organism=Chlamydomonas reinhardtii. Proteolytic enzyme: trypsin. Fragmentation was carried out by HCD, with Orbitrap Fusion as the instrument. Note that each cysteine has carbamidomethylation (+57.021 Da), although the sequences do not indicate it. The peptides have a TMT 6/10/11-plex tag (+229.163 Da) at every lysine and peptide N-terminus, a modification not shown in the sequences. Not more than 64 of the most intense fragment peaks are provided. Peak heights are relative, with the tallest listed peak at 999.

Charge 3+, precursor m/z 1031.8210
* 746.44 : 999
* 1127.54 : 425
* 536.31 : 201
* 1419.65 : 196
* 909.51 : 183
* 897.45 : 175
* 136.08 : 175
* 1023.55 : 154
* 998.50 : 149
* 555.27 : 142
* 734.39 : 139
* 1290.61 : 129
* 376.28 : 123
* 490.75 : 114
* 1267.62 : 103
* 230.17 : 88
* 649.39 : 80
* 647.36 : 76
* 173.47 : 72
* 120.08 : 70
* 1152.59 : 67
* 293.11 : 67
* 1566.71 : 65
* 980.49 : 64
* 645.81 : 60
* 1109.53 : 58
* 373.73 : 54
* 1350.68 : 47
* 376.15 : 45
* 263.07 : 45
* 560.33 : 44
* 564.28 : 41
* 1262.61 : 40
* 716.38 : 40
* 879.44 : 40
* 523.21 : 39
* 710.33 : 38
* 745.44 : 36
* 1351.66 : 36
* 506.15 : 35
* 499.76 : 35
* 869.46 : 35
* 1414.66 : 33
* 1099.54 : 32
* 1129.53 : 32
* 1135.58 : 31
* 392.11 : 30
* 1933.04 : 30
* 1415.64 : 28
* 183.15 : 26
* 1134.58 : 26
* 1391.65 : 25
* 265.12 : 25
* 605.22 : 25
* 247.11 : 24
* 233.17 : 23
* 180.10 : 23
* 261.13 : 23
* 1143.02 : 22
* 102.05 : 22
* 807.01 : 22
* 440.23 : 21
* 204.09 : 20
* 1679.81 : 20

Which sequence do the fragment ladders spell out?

Since the precursor at m/z 1031.8210 has charge 3+, its neutral mass is 3092.441 Da.

y ions in order from the C-terminus, measured from water plus a proton (19.018):
y1 376.28: +357.26 = K(+229.16)
y2 536.31: +160.03 = C(+57.02)
y3 649.39: +113.08 = L/I
y4 746.44: +97.05 = P
y5 909.51: +163.07 = Y
y6 1023.55: +114.04 = N
y7 1152.59: +129.04 = E
y8 1267.62: +115.03 = D
y9 1414.66: +147.04 = M(+15.99)
From the last y ion up to MH+: 1678.79 = a gap, left open

The b ladder begins at 1.007 (a proton) and is read from the N-terminus:
b 560.33: +559.32 = a gap, left open
b 647.36: +87.03 = S
b 734.39: +87.03 = S
b 897.45: +163.06 = Y
b 998.50: +101.05 = T
b 1127.54: +129.04 = E
b 1290.61: +163.07 = Y
b 1419.65: +129.04 = E
b 1566.71: +147.06 = F
b 1679.81: +113.10 = L/I

So far the sequence reads <559.32>SSYTEYEFLM[+15.9949]DENYPLCK, with masses in place of the unread parts. L stands for leucine or isoleucine, which have the same mass.

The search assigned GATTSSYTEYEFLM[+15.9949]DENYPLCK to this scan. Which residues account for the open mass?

- [+229.1629]-GATT: calculated 559.317, observed 559.32
The peptide's calculated mass is 3092.440 Da.

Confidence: 99%
What each peak is:
102.05 imm. E
120.08 imm. F
136.08 imm. Y
230.17 whole tag
247.11 internal YT-H2O
261.13 internal LM[+15.9949]
263.07 internal M[+15.9949]D
265.12 internal YT
293.11 internal EY
373.73 y4²⁺
376.15 internal LM[+15.9949]D
376.28 y1
392.11 internal M[+15.9949]DE
506.15 internal M[+15.9949]DEN
536.31 y2
560.33 b4
647.36 b5
649.39 y3
716.38 b6-H2O
734.39 b6
746.44 y4
879.44 b7-H2O
897.45 b7
909.51 y5
980.49 b8-H2O
998.50 b8
1023.55 y6
1109.53 b9-H2O
1127.54 b9
1134.58 y7-H2O
1135.58 y7-H2O+i
1152.59 y7
1262.61 a10
1267.62 y8
1290.61 b10
1414.66 y9
1419.65 b11
1566.71 b12
1679.81 b13